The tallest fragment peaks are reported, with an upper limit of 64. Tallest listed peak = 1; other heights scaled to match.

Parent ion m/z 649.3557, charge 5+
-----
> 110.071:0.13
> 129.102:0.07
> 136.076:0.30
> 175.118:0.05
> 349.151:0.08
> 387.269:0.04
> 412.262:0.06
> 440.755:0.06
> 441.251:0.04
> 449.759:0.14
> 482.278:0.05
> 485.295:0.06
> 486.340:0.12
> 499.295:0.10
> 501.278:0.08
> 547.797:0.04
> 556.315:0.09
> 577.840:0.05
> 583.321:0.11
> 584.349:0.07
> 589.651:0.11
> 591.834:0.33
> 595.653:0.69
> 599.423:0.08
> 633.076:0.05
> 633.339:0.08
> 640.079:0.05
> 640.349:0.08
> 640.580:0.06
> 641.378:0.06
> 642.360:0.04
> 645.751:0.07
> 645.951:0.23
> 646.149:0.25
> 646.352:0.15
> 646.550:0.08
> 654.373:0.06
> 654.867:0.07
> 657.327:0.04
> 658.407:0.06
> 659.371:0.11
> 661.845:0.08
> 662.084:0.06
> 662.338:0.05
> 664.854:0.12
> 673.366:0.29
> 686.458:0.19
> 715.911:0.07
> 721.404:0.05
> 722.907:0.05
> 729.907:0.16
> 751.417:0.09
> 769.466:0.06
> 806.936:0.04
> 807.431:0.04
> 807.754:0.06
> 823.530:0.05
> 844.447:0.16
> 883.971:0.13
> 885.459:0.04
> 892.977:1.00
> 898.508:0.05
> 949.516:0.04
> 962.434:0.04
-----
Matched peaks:
175.118	y1
387.269	y3
486.340	y4
599.423	y5
686.458	y6
412.262	y7^2+
654.373	y11^2+
722.907	y12^2+
482.278	y12^3+
751.417	y13^2+
501.278	y13^3+
844.447	y15^2+
892.977	y16^2+
595.653	y16^3+
949.516	y17^2+
633.339	y17^3+
584.349	b5
641.378	b6
769.466	b7
898.508	b8
449.759	b8^2+
499.295	b9^2+
556.315	b10^2+
591.834	b11^2+
673.366	b12^2+
729.907	b13^2+
806.936	b15^2+
883.971	y16-H2O^2+
440.755	b8-H2O^2+
441.251	b8-NH3^2+
547.797	b10-NH3^2+
583.321	b11-NH3^2+
664.854	b12-NH3^2+
721.404	b13-NH3^2+
645.751	precursor-H2O^5+
645.951	precursor-NH3^5+
349.151	int NAY
110.071	immonium H
136.076	immonium Y
646.149	precursor-NH3^5+ isotope
646.352	precursor-NH3^5+ 2nd isotope
646.550	precursor-NH3^5+ 3rd isotope
807.431	b15^2+ isotope
Proposed peptide: VRLTNGKEVNAYIPGEGHNLQEHSIVLVR (confident)
Modified residues: none
Elemental formula: C142H232N44O43
Calculated monoisotopic mass: 3241.7320 Da
Error: +3.1 ppm
Bonds covered: 20 of 28
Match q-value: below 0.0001

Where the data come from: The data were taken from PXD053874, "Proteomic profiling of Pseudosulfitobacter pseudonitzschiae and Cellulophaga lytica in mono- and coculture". The study covers Cellulophaga lytica and Pseudosulfitobacter pseudonitzschiae. The sample: material: cells from agar colonies; medium: RMAR agar (1.2% agar). Protease: trypsin. Fragment spectra were generated by HCD and measured on Orbitrap Exploris 480.